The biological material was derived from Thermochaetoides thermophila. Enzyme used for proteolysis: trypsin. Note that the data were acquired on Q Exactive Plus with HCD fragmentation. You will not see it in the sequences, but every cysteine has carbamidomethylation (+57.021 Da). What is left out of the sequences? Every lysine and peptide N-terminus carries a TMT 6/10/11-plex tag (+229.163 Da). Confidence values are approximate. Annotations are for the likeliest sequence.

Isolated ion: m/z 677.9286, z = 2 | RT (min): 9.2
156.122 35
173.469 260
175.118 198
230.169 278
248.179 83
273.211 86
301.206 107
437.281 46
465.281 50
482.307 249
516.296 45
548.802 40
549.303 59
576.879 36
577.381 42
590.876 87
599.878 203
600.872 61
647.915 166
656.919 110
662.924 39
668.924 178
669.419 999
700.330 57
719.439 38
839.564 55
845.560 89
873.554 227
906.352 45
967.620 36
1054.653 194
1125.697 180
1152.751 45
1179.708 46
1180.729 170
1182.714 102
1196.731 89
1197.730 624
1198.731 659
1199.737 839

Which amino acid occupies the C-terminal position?
That is arginine (R).

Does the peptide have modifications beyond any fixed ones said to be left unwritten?
No.

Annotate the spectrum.
175.118 (y1 +R); 482.307 (y4 +PPL); 839.564 (y5 +K); 967.620 (y6 +Q); 1054.653 (y7 +S); 301.206 (b1 +A); 516.296 (b3 +SQ); 873.554 (b4 +K); 437.281 (b4^2); 590.876 (b7^2 +PPL); 465.281 (y4-17); 273.211 (a1); 845.560 (a4); 668.924 (p-18^2); 669.419 (p-17^2); 230.169 (whole tag)

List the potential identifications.
1) ASQKPPLR [99%]

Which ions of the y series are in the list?
y1, y4, y5, y6 and y7.

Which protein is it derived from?
Coatomer subunit beta (CTHT_0034860, G0S6G7, Chaetomium thermophilum), residues 549 to 556.

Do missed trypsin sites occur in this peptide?
Missed cleavages: none.